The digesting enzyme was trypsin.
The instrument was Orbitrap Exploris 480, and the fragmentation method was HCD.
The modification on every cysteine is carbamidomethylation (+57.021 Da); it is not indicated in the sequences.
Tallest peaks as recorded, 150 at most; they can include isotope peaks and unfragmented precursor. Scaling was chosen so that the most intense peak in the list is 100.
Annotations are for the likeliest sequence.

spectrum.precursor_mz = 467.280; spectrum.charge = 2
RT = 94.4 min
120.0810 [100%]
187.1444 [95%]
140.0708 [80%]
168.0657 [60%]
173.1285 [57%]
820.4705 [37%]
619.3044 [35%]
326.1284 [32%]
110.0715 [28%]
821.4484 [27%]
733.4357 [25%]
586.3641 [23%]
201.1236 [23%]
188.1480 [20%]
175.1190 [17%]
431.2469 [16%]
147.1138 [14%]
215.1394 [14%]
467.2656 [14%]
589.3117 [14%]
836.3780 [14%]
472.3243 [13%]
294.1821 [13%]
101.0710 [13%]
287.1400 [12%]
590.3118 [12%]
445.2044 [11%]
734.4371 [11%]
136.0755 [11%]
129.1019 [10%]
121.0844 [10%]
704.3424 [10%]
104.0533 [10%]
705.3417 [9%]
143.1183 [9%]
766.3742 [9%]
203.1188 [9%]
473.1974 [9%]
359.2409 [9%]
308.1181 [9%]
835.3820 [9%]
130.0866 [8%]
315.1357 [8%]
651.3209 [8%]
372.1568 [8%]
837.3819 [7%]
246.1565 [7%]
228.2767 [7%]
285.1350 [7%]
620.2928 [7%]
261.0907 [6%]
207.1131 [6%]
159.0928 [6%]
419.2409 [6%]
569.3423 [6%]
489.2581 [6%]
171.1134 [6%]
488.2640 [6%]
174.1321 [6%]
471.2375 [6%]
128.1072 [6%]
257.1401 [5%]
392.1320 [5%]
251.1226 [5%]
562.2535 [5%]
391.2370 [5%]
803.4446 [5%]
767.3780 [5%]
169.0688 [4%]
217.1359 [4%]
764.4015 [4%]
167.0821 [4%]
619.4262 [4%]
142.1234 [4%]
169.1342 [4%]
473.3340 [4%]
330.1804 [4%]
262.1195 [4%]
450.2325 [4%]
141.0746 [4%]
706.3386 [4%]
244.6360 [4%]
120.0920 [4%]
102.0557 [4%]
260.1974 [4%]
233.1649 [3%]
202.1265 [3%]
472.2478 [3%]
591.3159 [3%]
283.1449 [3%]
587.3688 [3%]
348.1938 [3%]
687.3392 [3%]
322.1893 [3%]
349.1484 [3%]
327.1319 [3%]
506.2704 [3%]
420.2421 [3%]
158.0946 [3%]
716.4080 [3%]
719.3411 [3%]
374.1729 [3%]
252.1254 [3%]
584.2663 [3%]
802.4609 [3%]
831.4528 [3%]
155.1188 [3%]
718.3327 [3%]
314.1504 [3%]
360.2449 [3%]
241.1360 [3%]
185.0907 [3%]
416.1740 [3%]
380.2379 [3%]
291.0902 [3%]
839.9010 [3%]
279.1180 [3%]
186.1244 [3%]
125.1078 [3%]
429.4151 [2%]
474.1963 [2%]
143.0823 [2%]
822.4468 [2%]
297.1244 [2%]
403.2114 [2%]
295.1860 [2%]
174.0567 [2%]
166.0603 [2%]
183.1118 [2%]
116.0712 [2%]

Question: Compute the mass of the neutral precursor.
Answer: It comes to 932.545 Da, via (m/z − 1.00728) × 2.

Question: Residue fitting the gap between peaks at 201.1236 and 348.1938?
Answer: The two peaks differ by 147.0702; this matches phenylalanine (F), residue mass 147.0684.

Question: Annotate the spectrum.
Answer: 175.1190 y1 | 246.1565 y2 | 359.2409 y3 | 472.3243 y4 | 586.3641 y5 | 733.4357 y6 | 820.4705 y7 | 201.1236 b2 | 348.1938 b3 | 158.0946 y1-NH3 | 569.3423 y5-NH3 | 716.4080 y6-NH3 | 802.4609 y7-H2O | 803.4446 y7-NH3 | 183.1118 b2-H2O | 330.1804 b3-H2O | 445.2044 b4-NH3 | 173.1285 a2 | 349.1484 int. SFN | 120.0810 imm(F) | 121.0844 imm(F) iso1 | 174.1321 a2 iso1 | 202.1265 b2 iso1 | 360.2449 y3 iso1 | 587.3688 y5 iso1 | 734.4371 y6 iso1

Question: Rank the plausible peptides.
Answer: {"LSFNLLAR": "99%"}

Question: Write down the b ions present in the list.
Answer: b2 and b3.

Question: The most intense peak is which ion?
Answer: You are looking at imm(F) at m/z 120.0810, which corresponds to the immonium ion of phenylalanine.

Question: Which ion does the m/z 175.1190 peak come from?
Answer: The peak at m/z 175.1190 is assigned to y1, which represents the last residue (R), charge 1+.

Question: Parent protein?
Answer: SH3 domain-containing protein (A0A8R2CAG3), residues 318 to 325 (shared; other genes: 6).